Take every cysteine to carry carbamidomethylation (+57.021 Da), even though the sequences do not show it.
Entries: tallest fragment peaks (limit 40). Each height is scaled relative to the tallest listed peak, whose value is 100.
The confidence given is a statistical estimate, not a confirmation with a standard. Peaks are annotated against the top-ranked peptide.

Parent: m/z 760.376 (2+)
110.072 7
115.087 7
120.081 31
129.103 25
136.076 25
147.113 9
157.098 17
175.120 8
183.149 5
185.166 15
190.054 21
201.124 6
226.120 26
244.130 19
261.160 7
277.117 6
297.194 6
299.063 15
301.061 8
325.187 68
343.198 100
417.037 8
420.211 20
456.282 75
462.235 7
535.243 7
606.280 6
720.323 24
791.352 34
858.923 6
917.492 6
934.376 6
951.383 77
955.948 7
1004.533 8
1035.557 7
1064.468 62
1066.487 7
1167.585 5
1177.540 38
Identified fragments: 147.113 y(1), 420.211 y(4), 535.243 y(5), 606.280 y(6), 720.323 y(7), 791.352 y(8), 951.383 y(9), 1064.468 y(10), 1177.540 y(11), 157.098 b(1), 244.130 b(2), 343.198 b(3), 456.282 b(4), 934.376 y(9)-NH3, 226.120 b(2)-H2O, 325.187 b(3)-H2O, 129.103 a(1)
Best hit: (carb)-LSVLLCANADGSEK 99%
Modified residues: carbamylation on the N-terminus
Chemical formula: C62H106N18O24S
Calculated mass: 1518.7348 Da
Matched intensity: 73%
Bond coverage: 11 of 13
Taxon: Homo sapiens
Observed mass: 1518.737 Da
Stretches of unproven order: G11-E13

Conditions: The sample material stems from Homo sapiens. Recorded for this sample: strain: U2OS; treatment: untreated; time: 0 h; extract: His10-SUMO-2 conjugate purification (denaturing). Protease used: trypsin. MS2 fragmentation method: HCD.